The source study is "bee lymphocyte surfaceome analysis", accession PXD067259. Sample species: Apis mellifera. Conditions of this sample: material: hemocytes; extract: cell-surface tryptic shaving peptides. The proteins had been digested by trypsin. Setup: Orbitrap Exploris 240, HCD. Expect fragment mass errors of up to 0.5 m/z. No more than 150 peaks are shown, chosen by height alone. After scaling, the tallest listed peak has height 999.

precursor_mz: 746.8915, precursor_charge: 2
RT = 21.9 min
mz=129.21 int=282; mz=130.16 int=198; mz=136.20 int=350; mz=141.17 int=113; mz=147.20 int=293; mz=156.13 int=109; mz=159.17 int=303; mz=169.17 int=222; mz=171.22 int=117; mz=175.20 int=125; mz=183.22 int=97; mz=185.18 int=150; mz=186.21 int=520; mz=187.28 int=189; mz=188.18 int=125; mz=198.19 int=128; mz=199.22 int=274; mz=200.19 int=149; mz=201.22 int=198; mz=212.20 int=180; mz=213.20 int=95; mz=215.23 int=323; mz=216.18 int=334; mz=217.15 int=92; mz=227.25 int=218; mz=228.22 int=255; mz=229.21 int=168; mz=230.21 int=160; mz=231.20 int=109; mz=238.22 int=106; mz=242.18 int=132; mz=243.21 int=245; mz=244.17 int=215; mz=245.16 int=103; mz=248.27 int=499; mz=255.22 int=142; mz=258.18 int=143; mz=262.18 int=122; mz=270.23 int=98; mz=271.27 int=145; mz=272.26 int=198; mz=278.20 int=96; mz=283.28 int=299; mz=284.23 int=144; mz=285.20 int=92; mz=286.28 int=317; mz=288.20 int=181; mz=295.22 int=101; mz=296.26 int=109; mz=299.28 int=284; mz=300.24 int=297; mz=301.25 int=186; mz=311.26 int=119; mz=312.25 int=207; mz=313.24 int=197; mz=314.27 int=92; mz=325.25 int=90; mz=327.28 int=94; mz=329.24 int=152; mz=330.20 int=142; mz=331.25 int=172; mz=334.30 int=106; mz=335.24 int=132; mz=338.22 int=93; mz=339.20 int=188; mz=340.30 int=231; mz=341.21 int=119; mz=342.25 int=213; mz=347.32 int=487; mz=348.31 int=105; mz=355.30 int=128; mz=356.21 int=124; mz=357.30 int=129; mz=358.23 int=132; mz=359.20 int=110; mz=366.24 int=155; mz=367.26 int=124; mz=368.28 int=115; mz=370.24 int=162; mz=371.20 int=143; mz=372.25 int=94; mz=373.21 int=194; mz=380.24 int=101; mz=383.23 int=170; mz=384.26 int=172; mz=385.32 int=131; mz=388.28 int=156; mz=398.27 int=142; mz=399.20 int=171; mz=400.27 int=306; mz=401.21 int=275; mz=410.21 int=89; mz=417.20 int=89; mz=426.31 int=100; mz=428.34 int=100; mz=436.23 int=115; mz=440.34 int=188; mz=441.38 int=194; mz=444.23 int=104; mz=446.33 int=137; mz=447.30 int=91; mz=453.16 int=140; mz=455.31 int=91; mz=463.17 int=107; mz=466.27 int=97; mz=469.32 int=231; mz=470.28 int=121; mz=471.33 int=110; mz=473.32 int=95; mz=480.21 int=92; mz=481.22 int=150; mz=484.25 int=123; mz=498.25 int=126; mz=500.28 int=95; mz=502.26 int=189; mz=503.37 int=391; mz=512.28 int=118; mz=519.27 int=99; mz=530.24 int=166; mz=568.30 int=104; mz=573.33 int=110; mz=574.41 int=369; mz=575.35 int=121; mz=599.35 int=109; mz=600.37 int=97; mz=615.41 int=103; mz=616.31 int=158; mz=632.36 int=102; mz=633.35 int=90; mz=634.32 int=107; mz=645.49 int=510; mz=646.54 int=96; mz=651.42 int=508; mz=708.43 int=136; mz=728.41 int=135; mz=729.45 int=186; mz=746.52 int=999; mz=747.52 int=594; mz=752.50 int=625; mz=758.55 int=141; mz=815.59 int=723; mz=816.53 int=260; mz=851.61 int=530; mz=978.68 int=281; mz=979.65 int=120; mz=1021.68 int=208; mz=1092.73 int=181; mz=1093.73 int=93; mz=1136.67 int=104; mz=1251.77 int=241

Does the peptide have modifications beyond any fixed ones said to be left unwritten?
Nope.

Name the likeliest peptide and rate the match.
ANNTNYGLAAGVVTK (prob. 99%)

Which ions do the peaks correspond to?
147.20 [y1], 248.27 [y2], 347.32 [y3], 446.33 [y4], 503.37 [y5], 574.41 [y6], 645.49 [y7], 758.55 [y8], 815.59 [y9], 978.68 [y10], 1092.73 [y11], 186.21 [b2], 300.24 [b3], 129.21 [y1-H2O], 428.34 [y4-H2O], 169.17 [b2-NH3], 383.23 [b4-H2O], 384.26 [b4-NH3], 498.25 [b5-NH3], 272.26 [a3], 136.20 [Y immonium], 575.35 [y6 iso1], 646.54 [y7 iso1], 816.53 [y9 iso1], 979.65 [y10 iso1], 1093.73 [y11 iso1]

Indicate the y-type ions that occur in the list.
y1, y2, y3, y4, y5, y6, y7, y8, y9, y10 and y11.

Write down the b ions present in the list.
b2 and b3.

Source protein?
Retinal dehydrogenase 1 (LOC408559, A0A7M7TEV4), residues 411 to 425.

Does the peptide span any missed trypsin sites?
Missed cleavages: none.